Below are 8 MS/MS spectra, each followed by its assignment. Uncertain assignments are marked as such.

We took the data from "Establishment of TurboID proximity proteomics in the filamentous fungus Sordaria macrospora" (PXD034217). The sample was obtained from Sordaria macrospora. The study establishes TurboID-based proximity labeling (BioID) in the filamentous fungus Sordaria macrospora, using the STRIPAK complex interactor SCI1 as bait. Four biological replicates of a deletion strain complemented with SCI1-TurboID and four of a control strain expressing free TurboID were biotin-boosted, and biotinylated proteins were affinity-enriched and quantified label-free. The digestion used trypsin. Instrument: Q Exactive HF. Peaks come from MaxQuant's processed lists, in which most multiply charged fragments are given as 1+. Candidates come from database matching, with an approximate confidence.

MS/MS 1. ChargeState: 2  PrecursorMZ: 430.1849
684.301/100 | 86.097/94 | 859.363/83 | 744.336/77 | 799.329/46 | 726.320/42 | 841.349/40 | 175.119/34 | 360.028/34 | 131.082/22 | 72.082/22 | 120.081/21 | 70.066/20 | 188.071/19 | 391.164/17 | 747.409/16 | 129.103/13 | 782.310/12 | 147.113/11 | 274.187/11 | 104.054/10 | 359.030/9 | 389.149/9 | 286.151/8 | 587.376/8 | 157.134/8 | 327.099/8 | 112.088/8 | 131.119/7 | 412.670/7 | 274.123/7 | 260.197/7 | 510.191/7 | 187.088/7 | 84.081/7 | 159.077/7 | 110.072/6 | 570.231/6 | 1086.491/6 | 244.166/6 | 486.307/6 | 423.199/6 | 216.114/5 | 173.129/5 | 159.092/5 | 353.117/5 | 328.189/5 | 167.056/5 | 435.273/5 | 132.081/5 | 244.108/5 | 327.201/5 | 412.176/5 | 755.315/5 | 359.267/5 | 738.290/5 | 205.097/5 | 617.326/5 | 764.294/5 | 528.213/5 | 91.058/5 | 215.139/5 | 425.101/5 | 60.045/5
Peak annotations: none
Best candidate: no peptide assigned

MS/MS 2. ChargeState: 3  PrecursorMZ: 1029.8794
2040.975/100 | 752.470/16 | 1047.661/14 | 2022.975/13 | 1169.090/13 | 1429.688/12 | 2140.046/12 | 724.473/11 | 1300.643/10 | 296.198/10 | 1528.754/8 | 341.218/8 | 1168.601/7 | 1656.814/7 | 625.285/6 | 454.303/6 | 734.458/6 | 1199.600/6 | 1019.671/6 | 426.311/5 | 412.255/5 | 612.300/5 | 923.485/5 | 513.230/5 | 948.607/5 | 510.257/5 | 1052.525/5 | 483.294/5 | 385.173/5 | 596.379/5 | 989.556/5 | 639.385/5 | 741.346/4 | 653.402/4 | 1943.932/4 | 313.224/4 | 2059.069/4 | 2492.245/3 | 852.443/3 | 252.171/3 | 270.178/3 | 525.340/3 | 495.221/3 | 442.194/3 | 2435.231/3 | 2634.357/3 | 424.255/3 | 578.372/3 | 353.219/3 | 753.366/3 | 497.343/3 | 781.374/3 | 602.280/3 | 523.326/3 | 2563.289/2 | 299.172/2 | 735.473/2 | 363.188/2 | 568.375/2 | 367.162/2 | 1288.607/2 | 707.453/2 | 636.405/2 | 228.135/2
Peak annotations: y3 +TDK at 363.188, y4 +F at 510.257, y5 +D at 625.285, y6 +K at 753.366, y7 +V at 852.443, y8 +A at 923.485, y9 +E at 1052.525, y10 +F at 1199.600, y11 +T at 1300.643, y12 +E at 1429.688, y13 +V at 1528.754, y15 +GA at 1656.814, y18 +GTE at 1943.932, y19 +P at 2040.975, y20 +V at 2140.046, y22++ +PV at 1168.601, y23 +V at 2435.231, y24 +G at 2492.245, y25 +A at 2563.289, y26 +A at 2634.357, b2 +(fo)-KL at 270.178, b3 +A at 341.218, b4 +I at 454.303, b5 +A at 525.340, b6 +A at 596.379, b7 +G at 653.402, b8 +V at 752.470, b11 +PVV at 1047.661, y19-H2O at 2022.975, b2-H2O at 252.171, b6-H2O at 578.372, b8-H2O at 734.458, a3 at 313.224, a4 at 426.311, a5 at 497.343, a8 at 724.473, int(AGV) at 228.135, int(VPV) at 296.198, int(AAGV) at 299.172, int(GVPV) at 353.219, int(PGTE) at 385.173, int(PGTEG) at 442.194, int(PGTEGA) at 513.230
Best candidate: (fo)-KLAIAAGVPVVPGTEGAVETFEAVKDFTDK
Chance of being right: 85%
PTMs: formylation on the N-terminus; Calculated mass: 3086.6176 Da

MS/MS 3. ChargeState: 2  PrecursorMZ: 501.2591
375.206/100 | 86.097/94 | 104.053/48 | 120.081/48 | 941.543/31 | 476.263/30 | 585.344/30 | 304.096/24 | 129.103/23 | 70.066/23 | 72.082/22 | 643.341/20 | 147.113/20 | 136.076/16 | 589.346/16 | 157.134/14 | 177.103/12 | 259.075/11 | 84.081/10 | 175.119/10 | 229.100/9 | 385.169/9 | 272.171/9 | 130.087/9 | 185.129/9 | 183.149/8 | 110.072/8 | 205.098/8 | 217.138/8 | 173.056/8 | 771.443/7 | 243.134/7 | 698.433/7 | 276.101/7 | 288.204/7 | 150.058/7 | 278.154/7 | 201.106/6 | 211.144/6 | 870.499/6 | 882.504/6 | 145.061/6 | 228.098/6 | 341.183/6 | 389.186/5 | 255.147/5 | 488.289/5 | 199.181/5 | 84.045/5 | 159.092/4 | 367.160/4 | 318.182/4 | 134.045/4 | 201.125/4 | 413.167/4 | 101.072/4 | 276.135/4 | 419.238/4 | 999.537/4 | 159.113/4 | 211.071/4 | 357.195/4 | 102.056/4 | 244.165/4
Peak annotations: y1 +K at 147.113, y2 +M at 278.154, y3 +P at 375.206, y4 +I at 488.289, y5 +P at 585.344, y6 +L at 698.433, b2 +N(deam)G at 173.056, b3 +M at 304.096, y1-H2O at 129.103, y1-NH3 at 130.087, y3-H2O at 357.195, a2 at 145.061, a3 at 276.101, int(LP-CO) at 183.149, int(PM-CO) at 201.106, int(LP) at 211.144, int(PM) at 229.100, Imm-P at 70.066, Imm-K-NH3 at 84.081, Imm-L/I at 86.097, Imm-M at 104.053
Best candidate: N(deam)GMLPIPMK
Chance of being right: 98%
PTMs: deamidation on N1; Calculated mass: 1000.5086 Da

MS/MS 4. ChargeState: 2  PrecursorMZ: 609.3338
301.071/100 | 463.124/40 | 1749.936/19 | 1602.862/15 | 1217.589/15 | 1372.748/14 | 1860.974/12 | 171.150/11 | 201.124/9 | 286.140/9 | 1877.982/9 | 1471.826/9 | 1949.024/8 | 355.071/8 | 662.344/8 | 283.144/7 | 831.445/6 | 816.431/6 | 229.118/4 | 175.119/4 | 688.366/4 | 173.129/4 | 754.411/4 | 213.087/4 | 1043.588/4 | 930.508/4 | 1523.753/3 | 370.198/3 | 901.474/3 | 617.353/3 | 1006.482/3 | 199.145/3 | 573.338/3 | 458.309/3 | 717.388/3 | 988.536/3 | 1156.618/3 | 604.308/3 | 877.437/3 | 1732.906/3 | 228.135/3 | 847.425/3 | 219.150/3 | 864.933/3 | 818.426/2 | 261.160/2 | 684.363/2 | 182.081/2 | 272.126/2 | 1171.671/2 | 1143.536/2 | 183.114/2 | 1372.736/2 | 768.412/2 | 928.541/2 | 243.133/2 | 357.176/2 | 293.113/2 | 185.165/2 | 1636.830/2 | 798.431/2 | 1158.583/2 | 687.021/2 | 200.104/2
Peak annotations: y1 +R at 175.119, y7 at 831.445, y8 +V at 930.508, b3 +DAV at 286.140
Best candidate: DAVVNTQNKAR picked at isotope +2
Chance of being right: 45%

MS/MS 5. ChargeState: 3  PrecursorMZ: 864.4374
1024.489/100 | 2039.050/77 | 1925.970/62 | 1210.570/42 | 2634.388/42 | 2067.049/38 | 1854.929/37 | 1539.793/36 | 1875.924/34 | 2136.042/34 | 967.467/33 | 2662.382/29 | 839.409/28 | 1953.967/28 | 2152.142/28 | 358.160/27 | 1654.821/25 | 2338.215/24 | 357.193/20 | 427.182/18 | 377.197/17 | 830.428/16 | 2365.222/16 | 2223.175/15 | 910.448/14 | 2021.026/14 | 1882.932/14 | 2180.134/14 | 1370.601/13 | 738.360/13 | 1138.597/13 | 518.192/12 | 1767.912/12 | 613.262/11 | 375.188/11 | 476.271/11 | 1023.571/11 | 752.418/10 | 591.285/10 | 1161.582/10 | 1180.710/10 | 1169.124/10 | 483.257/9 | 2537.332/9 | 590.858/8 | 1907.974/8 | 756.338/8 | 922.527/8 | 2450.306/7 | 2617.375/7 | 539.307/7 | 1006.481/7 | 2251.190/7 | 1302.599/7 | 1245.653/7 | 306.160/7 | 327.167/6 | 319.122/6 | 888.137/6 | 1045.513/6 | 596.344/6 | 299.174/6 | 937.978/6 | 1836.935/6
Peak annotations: y7 at 830.428, y10 +SML at 1161.582, y16++ at 937.978, b3 +GLW at 357.193
Best candidate: GLWVPYPFQNNISMLPDEDKVK picked at isotope +1
Chance of being right: 20%
Next best: GLWVPYPFQN(deam)NISMLPDEDKVK 15%; GLWVPYPFQNN(deam)ISMLPDEDKVK 15%; GLWVPYPFQ(deam)NNISMLPDEDKVK 5%

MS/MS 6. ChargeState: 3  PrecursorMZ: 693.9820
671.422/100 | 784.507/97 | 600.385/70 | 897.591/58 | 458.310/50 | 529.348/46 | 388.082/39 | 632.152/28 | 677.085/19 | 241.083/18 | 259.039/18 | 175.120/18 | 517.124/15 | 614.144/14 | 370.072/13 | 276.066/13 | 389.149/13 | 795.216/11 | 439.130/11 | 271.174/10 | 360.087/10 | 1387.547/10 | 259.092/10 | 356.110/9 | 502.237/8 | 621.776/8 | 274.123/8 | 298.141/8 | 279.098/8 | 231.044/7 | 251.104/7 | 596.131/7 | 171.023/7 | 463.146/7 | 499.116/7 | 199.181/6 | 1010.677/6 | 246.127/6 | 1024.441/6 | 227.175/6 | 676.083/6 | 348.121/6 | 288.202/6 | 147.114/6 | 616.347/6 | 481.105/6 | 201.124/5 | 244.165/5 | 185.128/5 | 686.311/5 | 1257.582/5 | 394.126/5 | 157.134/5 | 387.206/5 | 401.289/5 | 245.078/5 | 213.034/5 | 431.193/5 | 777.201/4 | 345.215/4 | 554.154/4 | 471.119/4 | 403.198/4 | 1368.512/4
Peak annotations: y1 +R at 175.120, y2 +L at 288.202, y3 +L at 401.289, y4 +G at 458.310, y5 +A at 529.348, y6 +A at 600.385, y7 +A at 671.422, y8 +L at 784.507, y9 +I at 897.591, y10 +I at 1010.677, b2 +C(pyrocam)D at 259.039, b3 +E at 388.082, b4 +E at 517.124, b5 +D at 632.152, b6 +Y at 795.216, y2-NH3 at 271.174, b3-H2O at 370.072, b4-H2O at 499.116, b5-H2O at 614.144, b6-H2O at 777.201, a2 at 231.044, a3 at 360.087, int(LA-CO) at 157.134, int(LA) at 185.128, int(II-CO) at 199.181, int(II) at 227.175, int(EE-H2O) at 241.083, int(DE) at 245.078, int(C(cam)I-CO) at 246.127, int(DY-CO) at 251.104, int(EE) at 259.092, int(C(cam)I) at 274.123, int(DC(cam)) at 276.066, int(DY) at 279.098, int(C(cam)II) at 387.206, int(DC(cam)I) at 389.149, int(DYD) at 394.126, int(YDC(cam)) at 439.130, int(DC(cam)II) at 502.237, int(DYDC(cam)) at 554.154
Best candidate: C(pyrocam)DEEDYDC(cam)IILAAAGLLR
Chance of being right: 75%

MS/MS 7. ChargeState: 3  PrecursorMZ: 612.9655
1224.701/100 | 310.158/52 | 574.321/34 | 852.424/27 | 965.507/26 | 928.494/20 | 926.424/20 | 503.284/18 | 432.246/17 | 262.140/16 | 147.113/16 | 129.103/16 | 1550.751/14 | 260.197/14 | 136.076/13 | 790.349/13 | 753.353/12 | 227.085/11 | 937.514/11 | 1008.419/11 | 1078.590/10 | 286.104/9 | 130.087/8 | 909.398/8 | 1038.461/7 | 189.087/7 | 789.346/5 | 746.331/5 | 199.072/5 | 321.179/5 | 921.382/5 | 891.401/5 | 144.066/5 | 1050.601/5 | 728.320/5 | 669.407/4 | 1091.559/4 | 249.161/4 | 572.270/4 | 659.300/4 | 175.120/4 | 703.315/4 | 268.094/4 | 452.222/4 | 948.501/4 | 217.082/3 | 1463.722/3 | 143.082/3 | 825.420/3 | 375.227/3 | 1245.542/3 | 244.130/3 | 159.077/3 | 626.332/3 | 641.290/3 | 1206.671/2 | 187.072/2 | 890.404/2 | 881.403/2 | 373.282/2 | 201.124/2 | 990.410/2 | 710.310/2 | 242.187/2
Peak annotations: y1 +K at 147.113, y2 +D at 262.140, y3 +L at 375.227, y4 +G at 432.246, y5 +A at 503.284, y6 +A at 574.321, y7 +K(bio) at 928.494, y8 +Y at 1091.559, b6 at 572.270, b7 +S at 659.300, b8 +S at 746.331, b9 +Y at 909.398, y1-H2O at 129.103, y1-NH3 at 130.087, y2-H2O at 244.130, b7-H2O at 641.290, b8-H2O at 728.320, a9 at 881.403, Imm-Y at 136.076
Best candidate: KEEAGGSSYK(bio)AAGLDK
Chance of being right: 90%
PTMs: biotinylation on K10; Calculated mass: 1835.8724 Da

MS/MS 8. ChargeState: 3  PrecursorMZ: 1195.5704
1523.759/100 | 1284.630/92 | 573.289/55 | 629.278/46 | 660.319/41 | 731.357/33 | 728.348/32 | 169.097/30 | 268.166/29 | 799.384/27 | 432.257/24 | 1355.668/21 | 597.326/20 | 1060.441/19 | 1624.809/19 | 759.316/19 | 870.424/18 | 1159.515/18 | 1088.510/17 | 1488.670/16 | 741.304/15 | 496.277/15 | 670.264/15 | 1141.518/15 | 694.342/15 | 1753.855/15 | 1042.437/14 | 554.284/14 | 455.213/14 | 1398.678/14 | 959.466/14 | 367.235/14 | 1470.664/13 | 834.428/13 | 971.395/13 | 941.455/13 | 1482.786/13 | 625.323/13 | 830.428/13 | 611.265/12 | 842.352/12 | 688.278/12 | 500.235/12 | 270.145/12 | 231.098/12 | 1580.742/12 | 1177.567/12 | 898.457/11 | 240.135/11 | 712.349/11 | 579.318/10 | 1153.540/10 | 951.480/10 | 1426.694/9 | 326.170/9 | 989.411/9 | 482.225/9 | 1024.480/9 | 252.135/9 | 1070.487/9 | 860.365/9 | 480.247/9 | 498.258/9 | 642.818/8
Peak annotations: y4 at 432.257, y8 at 834.428, y11 +S(fo)DI at 1177.567, y15 at 1580.742, b7 at 898.457, b12 at 1398.678
Best candidate: VIAWQHYNESGIYQEWTSSQS(fo)DISSIDGLSR
Chance of being right: 35%